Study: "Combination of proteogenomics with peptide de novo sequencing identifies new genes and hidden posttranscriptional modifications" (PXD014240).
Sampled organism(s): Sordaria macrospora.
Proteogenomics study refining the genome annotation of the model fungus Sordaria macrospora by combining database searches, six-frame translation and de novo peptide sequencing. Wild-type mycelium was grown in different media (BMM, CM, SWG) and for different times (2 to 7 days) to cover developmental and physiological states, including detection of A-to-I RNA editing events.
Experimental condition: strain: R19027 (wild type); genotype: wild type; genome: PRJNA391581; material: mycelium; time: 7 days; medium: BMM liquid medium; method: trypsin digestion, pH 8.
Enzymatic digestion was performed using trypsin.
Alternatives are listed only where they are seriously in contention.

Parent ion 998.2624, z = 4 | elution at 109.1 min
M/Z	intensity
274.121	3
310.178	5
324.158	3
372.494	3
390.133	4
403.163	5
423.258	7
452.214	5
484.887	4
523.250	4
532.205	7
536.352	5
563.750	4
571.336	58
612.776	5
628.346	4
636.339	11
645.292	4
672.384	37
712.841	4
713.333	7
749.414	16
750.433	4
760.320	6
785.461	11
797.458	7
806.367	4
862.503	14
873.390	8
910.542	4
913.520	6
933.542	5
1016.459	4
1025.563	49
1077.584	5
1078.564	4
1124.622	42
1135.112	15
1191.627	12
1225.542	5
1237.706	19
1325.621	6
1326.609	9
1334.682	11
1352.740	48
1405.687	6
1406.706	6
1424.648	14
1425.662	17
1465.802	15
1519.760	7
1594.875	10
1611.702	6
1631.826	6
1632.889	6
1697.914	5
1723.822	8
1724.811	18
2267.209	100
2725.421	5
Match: SLPTTSHEETAGNVWIPPEQALILAEEYQITPWIR [good, 90%]
PTMs: none
Elemental formula: C182H277N45O56
Monoisotopic mass: 3989.0211 Da
Precursor mass error: -0.1 ppm
Matched intensity: 41%
Protein: HTH APSES-type domain-containing protein (SMACR_04680, A0A8S8ZTE3)
Taxon: Sordaria macrospora
Neutral mass: 3989.020 Da
Fragment ions:
- 324.158: internal PPE
- 452.214: internal PPEQ
- 523.250: internal PPEQA
- 571.336: y4
- 636.339: internal PPEQAL
- 672.384: y5
- 712.841: b14^2+
- 785.461: y6
- 913.520: y7
- 1325.621: b13
- 1334.682: y10
- 1405.687: y11
- 1424.648: b14
- 1425.662: b14 13C
- 1723.822: b16
- 2267.209: y19